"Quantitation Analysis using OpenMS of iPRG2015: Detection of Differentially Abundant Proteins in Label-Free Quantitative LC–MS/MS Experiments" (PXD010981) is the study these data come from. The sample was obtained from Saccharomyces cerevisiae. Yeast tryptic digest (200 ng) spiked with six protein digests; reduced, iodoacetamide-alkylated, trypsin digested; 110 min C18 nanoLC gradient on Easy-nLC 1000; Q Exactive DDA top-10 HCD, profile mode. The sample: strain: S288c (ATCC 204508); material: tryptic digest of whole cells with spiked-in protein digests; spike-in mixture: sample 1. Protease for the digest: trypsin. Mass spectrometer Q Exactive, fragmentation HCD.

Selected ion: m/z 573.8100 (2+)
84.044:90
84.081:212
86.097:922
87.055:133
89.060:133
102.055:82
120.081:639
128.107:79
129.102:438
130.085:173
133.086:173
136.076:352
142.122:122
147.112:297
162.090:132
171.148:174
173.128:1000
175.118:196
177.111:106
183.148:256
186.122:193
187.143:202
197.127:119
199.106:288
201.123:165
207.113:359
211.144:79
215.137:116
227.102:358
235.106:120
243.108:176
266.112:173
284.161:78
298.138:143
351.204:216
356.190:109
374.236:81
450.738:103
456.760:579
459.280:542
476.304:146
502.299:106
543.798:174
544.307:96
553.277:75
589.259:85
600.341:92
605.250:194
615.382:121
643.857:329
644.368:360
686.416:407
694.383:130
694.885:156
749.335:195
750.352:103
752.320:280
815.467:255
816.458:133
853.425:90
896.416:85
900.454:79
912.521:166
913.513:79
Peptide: FSPEAIQNIK (firm, 99%)
Modified residues: none | Elemental formula: C52H83N13O16 | Monoisotopic mass: 1145.6081 Da | Precursor error: -2.3 ppm | Intensity explained: 39% | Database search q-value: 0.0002 | Protein: Transgelin (SCP1, Q08873) | Location: 24-33 | Neutral mass: 1145.605 Da
Identified fragments: [(147.112, "y1"), (374.236, "y3"), (502.299, "y4"), (615.382, "y5"), (686.416, "y6"), (815.467, "y7"), (912.521, "y8"), (456.760, "y8 2+"), (235.106, "b2"), (129.102, "y1-H2O"), (130.085, "y1-NH3"), (207.113, "a2"), (298.138, "internal-PEA"), (356.190, "internal-IQN"), (84.044, "imm(E-H2O)"), (84.081, "imm(K-NH3)"), (86.097, "imm(L/I)"), (87.055, "imm(N)"), (102.055, "imm(E)"), (120.081, "imm(F)")]